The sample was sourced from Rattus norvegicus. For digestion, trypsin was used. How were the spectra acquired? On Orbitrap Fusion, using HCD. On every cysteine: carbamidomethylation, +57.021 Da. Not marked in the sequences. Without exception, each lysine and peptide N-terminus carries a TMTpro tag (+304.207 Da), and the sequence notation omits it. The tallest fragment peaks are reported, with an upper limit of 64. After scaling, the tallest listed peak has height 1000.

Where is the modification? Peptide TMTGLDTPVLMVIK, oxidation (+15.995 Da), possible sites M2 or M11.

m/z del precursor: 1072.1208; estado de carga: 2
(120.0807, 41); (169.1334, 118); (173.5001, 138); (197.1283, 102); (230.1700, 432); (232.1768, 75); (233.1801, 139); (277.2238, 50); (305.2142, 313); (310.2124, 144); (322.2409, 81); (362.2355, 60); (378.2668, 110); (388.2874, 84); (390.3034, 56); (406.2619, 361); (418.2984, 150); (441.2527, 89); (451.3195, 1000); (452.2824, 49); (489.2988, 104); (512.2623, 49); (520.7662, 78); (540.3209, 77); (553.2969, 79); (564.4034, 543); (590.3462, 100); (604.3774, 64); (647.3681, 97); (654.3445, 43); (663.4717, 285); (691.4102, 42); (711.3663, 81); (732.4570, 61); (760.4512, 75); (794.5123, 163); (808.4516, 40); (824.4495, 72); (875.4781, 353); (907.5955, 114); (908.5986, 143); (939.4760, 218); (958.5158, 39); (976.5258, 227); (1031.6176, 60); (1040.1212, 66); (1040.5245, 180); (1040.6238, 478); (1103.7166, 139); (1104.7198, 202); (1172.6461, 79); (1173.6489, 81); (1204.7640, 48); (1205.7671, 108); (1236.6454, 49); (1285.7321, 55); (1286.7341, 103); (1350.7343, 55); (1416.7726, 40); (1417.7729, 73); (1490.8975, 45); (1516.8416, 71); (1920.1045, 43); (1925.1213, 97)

The ion evidence from y(4)+ at 794.5123, b(6)+ at 939.4760 and b(7)+ at 1040.5245 matches a modified M2 and not a modification on M11. Assigned site M2: TM[Oxidation]TGLDTPVLMVIK.

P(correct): 99%
Identified fragments: whole tag = 305.2142; internal PVL = 310.2124; a(1)+ = 378.2668; b(1)+ = 406.2619; internal PVLM = 441.2527; y(1)+ = 451.3195; b(2)-CH4SO+ = 489.2988; internal PVLMV = 540.3209; b(2)+ = 553.2969; y(2)+ = 564.4034; b(3)-CH4SO+ = 590.3462; b(4)-CH4SO+ = 647.3681; b(3)+ = 654.3445; y(3)+ = 663.4717; b(4)+ = 711.3663; b(5)-CH4SO+ = 760.4512; y(4)+ = 794.5123; b(5)+ = 824.4495; b(6)-CH4SO+ = 875.4781; y(5)+ = 907.5955; b(6)+ = 939.4760; b(7)-CH4SO+ = 976.5258; precursor-CH4SO++ = 1040.1212; b(7)+ = 1040.5245; y(7)+ = 1103.7166; b(9)-CH4SO+ = 1172.6461; b(9)-CH4SO+ isotope = 1173.6489; y(8)+ = 1204.7640; b(9)+ = 1236.6454; b(10)-CH4SO+ = 1285.7321; b(11)-CH4SO+ = 1416.7726